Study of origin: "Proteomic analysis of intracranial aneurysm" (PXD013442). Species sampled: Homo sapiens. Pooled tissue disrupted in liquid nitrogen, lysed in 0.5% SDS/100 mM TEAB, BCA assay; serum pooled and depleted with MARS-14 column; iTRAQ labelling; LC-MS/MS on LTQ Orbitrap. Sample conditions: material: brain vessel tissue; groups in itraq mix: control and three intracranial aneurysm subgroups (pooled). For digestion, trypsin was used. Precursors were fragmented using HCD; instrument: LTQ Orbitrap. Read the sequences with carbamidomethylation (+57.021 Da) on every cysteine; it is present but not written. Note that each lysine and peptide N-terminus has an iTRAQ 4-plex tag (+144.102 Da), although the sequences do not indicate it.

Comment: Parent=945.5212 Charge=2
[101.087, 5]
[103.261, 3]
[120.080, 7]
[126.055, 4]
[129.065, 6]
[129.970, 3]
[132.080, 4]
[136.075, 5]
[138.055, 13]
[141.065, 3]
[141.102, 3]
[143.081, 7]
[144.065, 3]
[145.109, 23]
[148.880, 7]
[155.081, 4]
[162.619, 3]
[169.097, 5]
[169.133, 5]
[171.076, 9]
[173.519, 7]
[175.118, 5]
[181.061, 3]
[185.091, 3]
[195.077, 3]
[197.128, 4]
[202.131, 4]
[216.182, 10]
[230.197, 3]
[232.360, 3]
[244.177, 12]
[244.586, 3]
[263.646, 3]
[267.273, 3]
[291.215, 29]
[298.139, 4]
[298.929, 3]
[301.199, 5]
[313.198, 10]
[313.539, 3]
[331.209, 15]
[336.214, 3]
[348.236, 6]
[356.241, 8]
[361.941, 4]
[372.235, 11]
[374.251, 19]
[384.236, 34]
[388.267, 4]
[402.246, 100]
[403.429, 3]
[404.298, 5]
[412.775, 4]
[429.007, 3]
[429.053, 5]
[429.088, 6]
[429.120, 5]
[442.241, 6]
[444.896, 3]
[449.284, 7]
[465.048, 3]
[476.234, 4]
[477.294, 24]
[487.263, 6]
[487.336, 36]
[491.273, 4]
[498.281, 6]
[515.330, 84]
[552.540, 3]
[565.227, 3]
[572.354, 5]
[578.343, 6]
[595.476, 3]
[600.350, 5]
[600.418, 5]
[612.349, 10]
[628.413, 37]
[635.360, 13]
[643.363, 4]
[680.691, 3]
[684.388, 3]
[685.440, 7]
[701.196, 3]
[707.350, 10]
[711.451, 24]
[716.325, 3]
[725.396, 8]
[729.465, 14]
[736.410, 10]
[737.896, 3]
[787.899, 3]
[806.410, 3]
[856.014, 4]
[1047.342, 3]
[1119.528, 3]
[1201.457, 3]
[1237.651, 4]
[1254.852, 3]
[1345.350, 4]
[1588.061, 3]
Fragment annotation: 291.22 is y1; 477.29 is y2; 578.34 is y3; 635.36 is y4; 736.41 is y5; 244.18 is b1; 331.21 is b2; 402.25 is b3; 515.33 is b4; 628.41 is b5; 729.47 is b6; 313.20 is b2-18; 384.24 is b3-18; 711.45 is b6-18; 216.18 is a1; 374.25 is a3; 487.34 is a4; 600.42 is a5; 141.10 is int. PA-28; 169.10 is int. PA; 298.14 is int. PAE; 145.11 is whole tag
Suggested sequence: VSALLTPAEQTGTWK (90%)
Modified residues: only the fixed ones; Molecular formula: C80[13C]6H140N20[15N]2O25; Theoretical neutral mass: 1889.0502 Da; Precursor error: -11.8 ppm; Explained intensity: 59%; Cleavages seen: 11 of 14; Protein match: Apolipoprotein B-100 (APOB, P04114); Protein's organism: Homo sapiens; Precursor neutral mass: 1889.028 Da; Order not shown by the fragments: P7-Q10